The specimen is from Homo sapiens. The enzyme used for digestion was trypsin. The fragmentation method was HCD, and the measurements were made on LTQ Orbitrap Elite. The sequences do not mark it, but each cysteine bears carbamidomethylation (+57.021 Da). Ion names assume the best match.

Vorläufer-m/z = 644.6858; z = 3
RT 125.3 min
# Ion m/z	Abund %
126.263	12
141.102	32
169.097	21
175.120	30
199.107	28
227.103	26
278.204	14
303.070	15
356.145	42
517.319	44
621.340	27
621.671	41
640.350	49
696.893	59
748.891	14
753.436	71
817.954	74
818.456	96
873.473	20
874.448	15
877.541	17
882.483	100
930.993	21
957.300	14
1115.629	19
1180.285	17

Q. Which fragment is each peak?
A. 175.12: y1 +R; 877.54: y7; 517.32: y8^2 +R; 640.35: y10^2 +MD; 696.89: y11^2 +I; 753.44: y12^2 +I; 817.95: y13^2 +E; 882.48: y14^2 +E; 930.99: y15^2 +P; 169.10: b2 +AP; 873.47: y14-18^2; 141.10: a2; 199.11: int PE-28; 227.10: int PE; 356.15: int PEE; 818.46: y13^2 isotope

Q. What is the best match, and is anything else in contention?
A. APEEIIMDRPFLFVVR
Reliability: near certain, 99%
Other contenders: none in contention

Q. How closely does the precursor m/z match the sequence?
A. Calculated m/z: 644.6852; error: +0.9 ppm.

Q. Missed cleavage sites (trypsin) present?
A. None.

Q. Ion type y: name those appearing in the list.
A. y1, y7, y8, y10, y11, y12, y13, y14 and y15.